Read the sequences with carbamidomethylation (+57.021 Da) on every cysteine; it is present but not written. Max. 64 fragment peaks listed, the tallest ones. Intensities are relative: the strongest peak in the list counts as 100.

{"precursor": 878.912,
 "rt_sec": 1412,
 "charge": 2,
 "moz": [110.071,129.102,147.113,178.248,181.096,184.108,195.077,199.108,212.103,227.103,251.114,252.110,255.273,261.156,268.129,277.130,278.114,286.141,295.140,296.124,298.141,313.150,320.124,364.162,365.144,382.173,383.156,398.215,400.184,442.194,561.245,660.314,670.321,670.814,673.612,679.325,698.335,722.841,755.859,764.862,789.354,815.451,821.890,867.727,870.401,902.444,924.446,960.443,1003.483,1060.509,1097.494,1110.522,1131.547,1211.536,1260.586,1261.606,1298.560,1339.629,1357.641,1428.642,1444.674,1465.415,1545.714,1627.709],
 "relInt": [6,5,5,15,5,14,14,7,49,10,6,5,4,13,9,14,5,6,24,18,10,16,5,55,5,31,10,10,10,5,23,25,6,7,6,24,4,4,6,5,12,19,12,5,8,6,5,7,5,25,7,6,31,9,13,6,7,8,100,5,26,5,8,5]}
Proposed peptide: NPTSPEAGTLEVM(diox)HNK - 0.90
Elemental formula: C72H117N21O28S
Matched intensity: 74%
Cleavages seen: 15 of 15
Precursor neutral mass: 1755.809 Da
Order not shown by the fragments: none
Explained peaks: 110.07 (immonium H), 129.10 (y1-H2O), 147.11 (y1), 181.10 (int PT-H2O), 184.11 (a2), 195.08 (b2-NH3), 199.11 (int PT), 212.10 (b2), 227.10 (int PE), 252.11 (int HN), 261.16 (y2), 268.13 (int PTS-H2O), 286.14 (int PTS), 295.14 (b3-H2O), 296.12 (b3-NH3), 298.14 (int PEA), 313.15 (b3), 382.17 (b4-H2O), 383.16 (b4-NH3), 398.22 (y3), 400.18 (b4), 561.25 (y4), 660.31 (y5), 670.32 (y12-H2O++), 670.81 (y12-NH3++), 679.33 (y12++), 722.84 (y13++), 789.35 (y6), 821.89 (y15++), 870.40 (precursor-NH3++), 902.44 (y7), 1003.48 (y8), 1060.51 (y9), 1131.55 (y10), 1260.59 (y11), 1339.63 (y12-H2O), 1357.64 (y12), 1444.67 (y13), 1545.71 (y14)

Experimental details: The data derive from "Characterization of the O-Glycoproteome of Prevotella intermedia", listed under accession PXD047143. Species of origin: Prevotella intermedia ATCC 25611 = DSM 20706. Proteolysis was carried out with trypsin. The instrument in this experiment was Orbitrap Fusion Lumos.